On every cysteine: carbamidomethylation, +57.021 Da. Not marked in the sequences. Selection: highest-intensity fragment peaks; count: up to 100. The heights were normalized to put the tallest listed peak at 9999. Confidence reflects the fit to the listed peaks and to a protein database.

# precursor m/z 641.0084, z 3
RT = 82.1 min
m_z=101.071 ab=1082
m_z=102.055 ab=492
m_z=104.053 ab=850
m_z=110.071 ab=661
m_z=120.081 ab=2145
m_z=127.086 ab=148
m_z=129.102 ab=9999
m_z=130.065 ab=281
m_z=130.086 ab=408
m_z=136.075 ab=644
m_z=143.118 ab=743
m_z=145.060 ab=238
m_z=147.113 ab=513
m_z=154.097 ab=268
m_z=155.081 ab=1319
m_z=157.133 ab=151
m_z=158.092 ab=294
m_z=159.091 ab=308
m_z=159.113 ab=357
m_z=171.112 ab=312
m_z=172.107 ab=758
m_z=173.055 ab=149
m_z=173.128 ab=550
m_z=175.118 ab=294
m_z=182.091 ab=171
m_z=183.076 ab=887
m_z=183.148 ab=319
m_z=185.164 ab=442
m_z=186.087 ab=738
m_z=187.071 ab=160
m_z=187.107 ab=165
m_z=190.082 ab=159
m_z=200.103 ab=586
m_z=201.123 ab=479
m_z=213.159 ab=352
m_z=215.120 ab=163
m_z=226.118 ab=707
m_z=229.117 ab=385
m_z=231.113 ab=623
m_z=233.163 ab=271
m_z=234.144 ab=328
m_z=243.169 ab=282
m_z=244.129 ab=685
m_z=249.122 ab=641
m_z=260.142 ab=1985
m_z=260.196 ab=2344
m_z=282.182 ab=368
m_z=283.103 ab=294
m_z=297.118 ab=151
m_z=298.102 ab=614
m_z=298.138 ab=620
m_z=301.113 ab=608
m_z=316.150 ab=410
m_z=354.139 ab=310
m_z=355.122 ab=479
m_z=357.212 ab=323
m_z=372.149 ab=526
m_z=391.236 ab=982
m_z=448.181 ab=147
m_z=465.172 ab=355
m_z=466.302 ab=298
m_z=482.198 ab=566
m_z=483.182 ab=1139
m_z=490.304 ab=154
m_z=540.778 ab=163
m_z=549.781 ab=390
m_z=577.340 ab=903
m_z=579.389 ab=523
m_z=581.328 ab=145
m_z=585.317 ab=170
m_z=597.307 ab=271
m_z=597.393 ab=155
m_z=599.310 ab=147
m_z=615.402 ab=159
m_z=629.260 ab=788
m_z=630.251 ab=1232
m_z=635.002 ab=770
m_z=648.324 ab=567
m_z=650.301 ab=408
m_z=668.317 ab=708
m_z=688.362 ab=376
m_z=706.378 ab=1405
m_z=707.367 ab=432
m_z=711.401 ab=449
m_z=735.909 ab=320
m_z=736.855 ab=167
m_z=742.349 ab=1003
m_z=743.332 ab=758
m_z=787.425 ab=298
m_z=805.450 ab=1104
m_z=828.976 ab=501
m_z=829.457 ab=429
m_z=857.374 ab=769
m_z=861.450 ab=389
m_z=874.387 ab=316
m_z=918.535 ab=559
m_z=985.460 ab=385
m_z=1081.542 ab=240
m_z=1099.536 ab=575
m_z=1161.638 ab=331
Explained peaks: 260.196 y2 +KL | 391.236 y3 +M | 490.304 y4 +V | 577.340 y5 +S | 706.378 y6 +E | 805.450 y7 +V | 918.535 y8 +L | 1161.638 y10 +DK | 581.328 y10++ | 711.401 y12++ +FI | 861.450 y15++ +N(deam)GQ | 200.103 b2 +QA | 372.149 b4 +N(deam)G | 243.169 y2-NH3 | 688.362 y6-H2O | 787.425 y7-H2O | 182.091 b2-H2O | 183.076 b2-NH3 | 297.118 b3-H2O | 298.102 b3-NH3 | 354.139 b4-H2O | 355.122 b4-NH3 | 482.198 b5-H2O | 483.182 b5-NH3 | 629.260 b6-H2O | 630.251 b6-NH3 | 742.349 b7-H2O | 743.332 b7-NH3 | 857.374 b8-H2O | 985.460 b9-H2O | 1099.536 b10-NH3 | 549.781 b10-H2O++ | 599.310 b11-H2O++ | 101.071 a1 | 172.107 a2 | 635.002 parent-H2O+++ | 145.060 internal N(deam)G-CO | 158.092 internal GQ-CO | 159.113 internal SV-CO | 173.055 internal N(deam)G | 185.164 internal LV-CO | 186.087 internal GQ | 187.071 internal AN(deam) | 187.107 internal SV | 201.123 internal ID-CO | 213.159 internal LV | 229.117 internal ID | 244.129 internal DK | 260.142 internal MK | 298.138 internal VES-H2O | 301.113 internal N(deam)GQ | 316.150 internal VES | 357.212 internal IDK | 448.181 internal N(deam)GQF | 102.055 Imm-E | 104.053 Imm-M | 120.081 Imm-F
ID: QAN(deam)GQFIDKLVESVMKL 0.99
Modified residues: deamidation on N3 | Calculated mass: 1920.0026 Da | Precursor error: +0.4 ppm | Share of listed intensity explained: 57% | Bonds covered: 11 of 16 | Species: Homo sapiens | Observed mass: 1920.003 Da

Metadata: Sample species: Homo sapiens. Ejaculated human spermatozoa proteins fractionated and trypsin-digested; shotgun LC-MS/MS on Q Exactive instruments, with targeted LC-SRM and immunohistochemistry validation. Sample details: material: ejaculated spermatozoa. Ion dissociation was performed by HCD.